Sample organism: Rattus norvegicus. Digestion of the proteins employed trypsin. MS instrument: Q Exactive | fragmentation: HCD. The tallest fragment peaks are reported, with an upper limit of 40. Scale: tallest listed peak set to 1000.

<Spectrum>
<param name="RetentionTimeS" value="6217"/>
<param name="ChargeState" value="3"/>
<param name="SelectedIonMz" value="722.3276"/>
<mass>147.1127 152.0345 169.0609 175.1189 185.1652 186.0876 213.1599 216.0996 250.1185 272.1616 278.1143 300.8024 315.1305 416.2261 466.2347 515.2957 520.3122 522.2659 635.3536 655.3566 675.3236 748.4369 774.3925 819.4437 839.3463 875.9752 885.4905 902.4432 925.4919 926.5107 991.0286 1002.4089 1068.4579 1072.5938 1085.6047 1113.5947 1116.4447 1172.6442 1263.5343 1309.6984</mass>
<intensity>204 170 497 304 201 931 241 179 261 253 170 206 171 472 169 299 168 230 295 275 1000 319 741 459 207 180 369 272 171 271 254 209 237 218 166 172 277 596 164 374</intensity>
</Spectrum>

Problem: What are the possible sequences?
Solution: {"NYFHYNYNFQVC(+57.02)VGSPR": 0.99}

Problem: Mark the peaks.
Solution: 175.1189 (y1), 416.2261 (y4), 515.2957 (y5), 675.3236 (y6), 774.3925 (y7), 902.4432 (y8), 278.1143 (b2), 839.3463 (b6), 1002.4089 (b7), 1116.4447 (b8), 1263.5343 (b9), 250.1185 (a2)

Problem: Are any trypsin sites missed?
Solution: No site was missed.

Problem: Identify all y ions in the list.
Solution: y1, y4, y5, y6, y7 and y8.

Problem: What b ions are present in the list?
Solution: b2, b6, b7, b8 and b9.